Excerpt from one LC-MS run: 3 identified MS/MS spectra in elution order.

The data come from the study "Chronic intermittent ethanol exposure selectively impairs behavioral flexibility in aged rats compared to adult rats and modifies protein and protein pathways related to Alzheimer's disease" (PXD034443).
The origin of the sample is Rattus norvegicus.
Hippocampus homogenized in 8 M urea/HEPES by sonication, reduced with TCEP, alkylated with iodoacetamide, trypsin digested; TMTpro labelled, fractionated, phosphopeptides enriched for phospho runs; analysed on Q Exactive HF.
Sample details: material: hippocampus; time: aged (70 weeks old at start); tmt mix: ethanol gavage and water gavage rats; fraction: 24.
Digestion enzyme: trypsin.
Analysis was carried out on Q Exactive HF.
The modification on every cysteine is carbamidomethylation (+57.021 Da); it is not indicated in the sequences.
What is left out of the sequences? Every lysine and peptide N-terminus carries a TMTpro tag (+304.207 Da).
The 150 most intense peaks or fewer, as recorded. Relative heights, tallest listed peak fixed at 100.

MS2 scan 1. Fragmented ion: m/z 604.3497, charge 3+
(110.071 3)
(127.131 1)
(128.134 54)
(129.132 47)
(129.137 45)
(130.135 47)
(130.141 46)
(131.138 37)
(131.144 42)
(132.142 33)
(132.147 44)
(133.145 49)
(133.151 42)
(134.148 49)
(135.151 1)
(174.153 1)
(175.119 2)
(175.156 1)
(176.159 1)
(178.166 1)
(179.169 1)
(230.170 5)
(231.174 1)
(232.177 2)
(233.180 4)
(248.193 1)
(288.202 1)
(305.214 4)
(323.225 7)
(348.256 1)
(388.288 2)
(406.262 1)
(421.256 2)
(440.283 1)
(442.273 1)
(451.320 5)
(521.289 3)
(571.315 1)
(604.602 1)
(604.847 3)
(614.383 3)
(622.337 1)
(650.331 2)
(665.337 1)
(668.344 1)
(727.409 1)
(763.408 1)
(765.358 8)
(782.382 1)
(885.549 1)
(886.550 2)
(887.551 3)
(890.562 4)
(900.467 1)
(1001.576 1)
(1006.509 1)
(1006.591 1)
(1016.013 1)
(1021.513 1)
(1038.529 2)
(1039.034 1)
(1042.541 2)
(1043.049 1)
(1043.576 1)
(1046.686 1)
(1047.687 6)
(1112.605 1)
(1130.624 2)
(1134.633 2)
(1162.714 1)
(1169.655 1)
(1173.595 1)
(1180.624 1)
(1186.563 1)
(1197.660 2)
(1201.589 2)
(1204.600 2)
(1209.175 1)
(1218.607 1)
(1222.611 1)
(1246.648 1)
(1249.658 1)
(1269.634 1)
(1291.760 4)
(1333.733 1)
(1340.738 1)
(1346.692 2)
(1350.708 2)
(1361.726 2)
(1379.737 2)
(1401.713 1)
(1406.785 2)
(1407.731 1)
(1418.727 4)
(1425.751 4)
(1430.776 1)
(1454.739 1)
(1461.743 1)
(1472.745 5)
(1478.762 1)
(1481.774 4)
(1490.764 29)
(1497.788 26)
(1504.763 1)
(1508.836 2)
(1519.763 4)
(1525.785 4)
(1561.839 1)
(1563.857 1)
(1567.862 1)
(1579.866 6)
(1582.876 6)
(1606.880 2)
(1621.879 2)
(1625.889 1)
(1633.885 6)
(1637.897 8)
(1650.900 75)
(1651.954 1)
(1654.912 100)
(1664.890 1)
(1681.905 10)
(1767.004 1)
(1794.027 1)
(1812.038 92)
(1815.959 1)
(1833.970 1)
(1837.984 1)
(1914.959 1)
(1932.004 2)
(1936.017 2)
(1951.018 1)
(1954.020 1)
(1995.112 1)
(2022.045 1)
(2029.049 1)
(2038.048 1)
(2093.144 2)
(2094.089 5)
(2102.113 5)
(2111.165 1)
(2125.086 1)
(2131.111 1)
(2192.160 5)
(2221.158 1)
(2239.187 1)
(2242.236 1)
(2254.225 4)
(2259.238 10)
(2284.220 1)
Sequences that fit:
  TDEDKYK: 90%
Assignments: y1 451.320; y2 614.383; y3 1046.686; b1 406.262; b2 521.289; b3 650.331; b4 765.358; b5 1197.660; b5-NH3 1180.624; a3 622.337; tag ion 305.214; reporter ion 127.131; reporter ion 128.134; reporter ion 129.132; reporter ion 129.137; reporter ion 130.135; reporter ion 130.141; reporter ion 131.138; reporter ion 131.144; reporter ion 132.142; reporter ion 132.147; reporter ion 133.145; reporter ion 133.151; reporter ion 134.148; reporter ion 135.151

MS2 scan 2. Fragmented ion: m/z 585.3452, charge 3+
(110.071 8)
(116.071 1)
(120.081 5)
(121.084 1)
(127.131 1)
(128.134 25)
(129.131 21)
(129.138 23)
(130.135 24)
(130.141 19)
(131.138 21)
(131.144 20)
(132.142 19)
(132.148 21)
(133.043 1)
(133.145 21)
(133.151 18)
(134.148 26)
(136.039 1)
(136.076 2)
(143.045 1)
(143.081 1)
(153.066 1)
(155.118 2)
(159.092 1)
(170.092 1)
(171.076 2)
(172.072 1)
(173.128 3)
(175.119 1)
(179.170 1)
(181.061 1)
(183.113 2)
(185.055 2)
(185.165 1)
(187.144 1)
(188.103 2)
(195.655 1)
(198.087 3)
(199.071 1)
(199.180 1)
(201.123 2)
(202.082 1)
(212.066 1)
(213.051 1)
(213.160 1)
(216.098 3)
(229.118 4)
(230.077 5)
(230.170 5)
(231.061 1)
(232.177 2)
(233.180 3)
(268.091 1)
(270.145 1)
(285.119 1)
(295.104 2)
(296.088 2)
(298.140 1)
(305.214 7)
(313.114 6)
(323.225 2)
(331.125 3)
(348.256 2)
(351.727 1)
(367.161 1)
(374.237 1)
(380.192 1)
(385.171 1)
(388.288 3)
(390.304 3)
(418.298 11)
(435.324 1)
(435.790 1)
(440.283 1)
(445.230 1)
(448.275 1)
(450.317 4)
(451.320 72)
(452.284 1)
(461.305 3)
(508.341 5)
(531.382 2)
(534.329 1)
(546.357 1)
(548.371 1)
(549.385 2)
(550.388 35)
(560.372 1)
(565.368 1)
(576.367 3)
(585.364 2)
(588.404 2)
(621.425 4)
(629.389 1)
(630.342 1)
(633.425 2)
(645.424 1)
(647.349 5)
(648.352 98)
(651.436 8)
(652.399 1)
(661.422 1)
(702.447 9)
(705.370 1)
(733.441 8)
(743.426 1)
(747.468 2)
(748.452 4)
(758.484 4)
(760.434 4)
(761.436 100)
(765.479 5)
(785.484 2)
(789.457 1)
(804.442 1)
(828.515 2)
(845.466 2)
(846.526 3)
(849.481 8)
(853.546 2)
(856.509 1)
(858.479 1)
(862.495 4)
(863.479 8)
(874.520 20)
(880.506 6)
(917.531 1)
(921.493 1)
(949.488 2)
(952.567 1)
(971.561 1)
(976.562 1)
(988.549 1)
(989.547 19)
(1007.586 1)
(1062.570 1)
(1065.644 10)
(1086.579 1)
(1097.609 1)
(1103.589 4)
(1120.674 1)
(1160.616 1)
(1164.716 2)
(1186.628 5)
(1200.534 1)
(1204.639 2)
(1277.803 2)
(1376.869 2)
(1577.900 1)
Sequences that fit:
  IDDLIDNTVK: 99%
Assignments: y1 451.320; y2 550.388; y3 651.436; y4 765.479; y5 880.506; b1 418.298; b3 648.352; b4 761.436; b5 874.520; b6 989.547; b7 1103.589; b8 1204.639; y3-H2O 633.425; y4-H2O 747.468; y4-NH3 748.452; y4-H2O²⁺ 374.237; y5-H2O 862.495; y5-NH3 863.479; y6-NH3 976.562; b3-H2O 630.342; b4-H2O 743.426; b5-H2O 856.509; b8-H2O 1186.628; a1 390.304; a4 733.441; a5 846.526; int TV-CO 173.128; int TV-H2O 183.113; int NT-CO 188.103; int NT-H2O 198.087; int TV 201.123; int DN-CO 202.082; int NT 216.098; int DL 229.118; int DN 230.077; int DD 231.061; int DNT-H2O 313.114; int DNT 331.125; tag ion 305.214; reporter ion 127.131; reporter ion 128.134; reporter ion 129.131; reporter ion 129.138; reporter ion 130.135; reporter ion 130.141; reporter ion 131.138; reporter ion 131.144; reporter ion 132.142; reporter ion 132.148; reporter ion 133.145; reporter ion 133.151; reporter ion 134.148

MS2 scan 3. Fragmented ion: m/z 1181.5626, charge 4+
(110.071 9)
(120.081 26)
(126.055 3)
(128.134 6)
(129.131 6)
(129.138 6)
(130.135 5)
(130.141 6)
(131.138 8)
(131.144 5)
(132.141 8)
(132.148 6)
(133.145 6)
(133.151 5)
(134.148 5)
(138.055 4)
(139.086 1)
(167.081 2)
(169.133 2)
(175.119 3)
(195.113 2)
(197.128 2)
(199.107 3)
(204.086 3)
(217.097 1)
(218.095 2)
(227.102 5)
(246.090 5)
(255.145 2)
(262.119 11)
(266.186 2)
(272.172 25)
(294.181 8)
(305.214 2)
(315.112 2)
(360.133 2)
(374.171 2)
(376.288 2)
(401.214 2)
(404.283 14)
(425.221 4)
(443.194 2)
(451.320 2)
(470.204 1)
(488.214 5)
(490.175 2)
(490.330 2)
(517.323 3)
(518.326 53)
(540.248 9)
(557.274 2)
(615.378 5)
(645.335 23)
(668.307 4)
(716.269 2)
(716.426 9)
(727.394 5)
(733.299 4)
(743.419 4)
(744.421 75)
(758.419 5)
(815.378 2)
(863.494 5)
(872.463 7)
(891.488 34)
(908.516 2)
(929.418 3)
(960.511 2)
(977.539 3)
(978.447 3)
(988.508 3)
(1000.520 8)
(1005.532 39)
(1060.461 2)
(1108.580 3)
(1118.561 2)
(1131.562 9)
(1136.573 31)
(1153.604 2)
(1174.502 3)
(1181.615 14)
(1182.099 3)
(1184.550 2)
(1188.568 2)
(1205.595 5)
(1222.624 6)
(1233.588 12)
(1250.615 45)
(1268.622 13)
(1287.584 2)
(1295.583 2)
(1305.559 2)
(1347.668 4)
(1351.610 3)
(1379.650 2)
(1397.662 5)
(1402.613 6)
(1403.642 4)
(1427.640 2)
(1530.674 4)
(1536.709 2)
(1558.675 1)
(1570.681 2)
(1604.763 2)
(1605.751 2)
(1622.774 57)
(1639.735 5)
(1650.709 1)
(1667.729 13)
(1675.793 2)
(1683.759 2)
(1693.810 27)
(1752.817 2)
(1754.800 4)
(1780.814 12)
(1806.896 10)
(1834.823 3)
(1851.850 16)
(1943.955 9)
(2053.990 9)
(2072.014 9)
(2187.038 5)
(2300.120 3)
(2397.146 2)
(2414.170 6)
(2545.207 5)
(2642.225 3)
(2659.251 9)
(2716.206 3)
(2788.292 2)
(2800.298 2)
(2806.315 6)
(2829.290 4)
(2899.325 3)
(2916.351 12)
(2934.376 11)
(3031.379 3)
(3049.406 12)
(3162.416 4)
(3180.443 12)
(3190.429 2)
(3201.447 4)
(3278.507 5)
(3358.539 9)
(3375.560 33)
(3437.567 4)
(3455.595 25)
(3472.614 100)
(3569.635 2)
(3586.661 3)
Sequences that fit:
  VNPEFNMNPPVMDQFNMNLDQHLAPQEHMQNLPFEPR: 99%
Assignments: y1 175.119; y2 272.172; y3 401.214; y5 645.335; y6 758.419; y7 872.463; y8 1000.520; y9 1131.562; y10 1268.622; y11 1397.662; y13 1622.774; y14 1693.810; y15 1806.896; y16 1943.955; y17 2072.014; y18 2187.038; y19 2300.120; y20 2414.170; y21 2545.207; y22 2659.251; y23 2806.315; y24 2934.376; y25 3049.406; y26 3180.443; b1 404.283; b2 518.326; b3 615.378; b4 744.421; b5 891.488; b6 1005.532; b7 1136.573; b8 1250.615; b9 1347.668; b27 3455.595; y2-NH3 255.145; y9-H2O²⁺ 557.274; y11-H2O 1379.650; y13-H2O 1604.763; y13-NH3 1605.751; y14-H2O 1675.793; y17-H2O 2053.990; y20-NH3 2397.146; y22-NH3 2642.225; y23-H2O 2788.292; y24-H2O 2916.351; y25-H2O 3031.379; y26-H2O 3162.416; y28-H2O 3358.539; y30-H2O 3569.635; b4-NH3 727.394; b6-NH3 988.508; b7-H2O 1118.561; b8-NH3 1233.588; b22-H2O 2899.325; a1 376.288; a2 490.330; a4 716.426; a5 863.494; a6 977.539; a7 1108.580; a8 1222.624; int PV-CO 169.133; int PP 195.113; int PV 197.128; int PE-CO 199.107; int NM-CO 218.095; int PE 227.102; int NM 246.090; int FN 262.119; int PPV 294.181; int NMN 360.133; int PEF 374.171; int PPVM 425.221; int PVMD 443.194; int NPEF 488.214; int PPVMD 540.248; int PPVMDQ 668.307; int PEFNMN 733.299; immonium H 110.071; immonium F 120.081; tag ion 305.214; reporter ion 128.134; reporter ion 129.131; reporter ion 129.138; reporter ion 130.135; reporter ion 130.141; reporter ion 131.138; reporter ion 131.144; reporter ion 132.141; reporter ion 132.148; reporter ion 133.145; reporter ion 133.151; reporter ion 134.148